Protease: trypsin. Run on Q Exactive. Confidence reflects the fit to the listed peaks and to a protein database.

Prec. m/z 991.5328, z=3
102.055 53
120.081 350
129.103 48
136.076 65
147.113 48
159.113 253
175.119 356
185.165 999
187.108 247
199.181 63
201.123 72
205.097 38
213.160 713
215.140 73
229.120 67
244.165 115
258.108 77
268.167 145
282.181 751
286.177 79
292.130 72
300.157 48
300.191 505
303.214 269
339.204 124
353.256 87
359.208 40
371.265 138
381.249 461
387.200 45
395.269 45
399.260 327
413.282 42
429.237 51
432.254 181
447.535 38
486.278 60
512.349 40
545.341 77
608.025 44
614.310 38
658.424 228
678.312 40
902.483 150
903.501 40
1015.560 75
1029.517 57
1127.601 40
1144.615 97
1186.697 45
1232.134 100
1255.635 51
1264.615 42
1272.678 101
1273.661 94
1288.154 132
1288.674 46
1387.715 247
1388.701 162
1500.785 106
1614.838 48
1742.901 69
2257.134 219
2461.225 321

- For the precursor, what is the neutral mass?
  Mass (neutral) 2971.577 Da, computed as (m/z − 1.00728) × 3.

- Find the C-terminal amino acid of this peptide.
  R, that is, arginine.

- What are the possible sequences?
  IVSVLGFSLGEQELLDQEIEDLIEKR, 0.99

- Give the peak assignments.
  y1 175.119
y2 303.214
y3 432.254
y4 545.341
y5 658.424
y7 902.483
y8 1015.560
y9 1144.615
y10 1272.678
y11 1387.715
y12 1500.785
y14 1742.901
y19 2257.134
y21 2461.225
b2 213.160
b3 300.191
b4 399.260
b5 512.349
y9-NH3 1127.601
y10-NH3 1255.635
b3-H2O 282.181
b4-H2O 381.249
a2 185.165
a4 371.265
internal VS-CO 159.113
internal VS 187.108
internal SL 201.123
internal GF 205.097
internal LD 229.120
internal EQ 258.108
internal VSV-H2O 268.167
internal VSV 286.177
internal GFS 292.130
internal LGE 300.157
Imm-E 102.055
Imm-F 120.081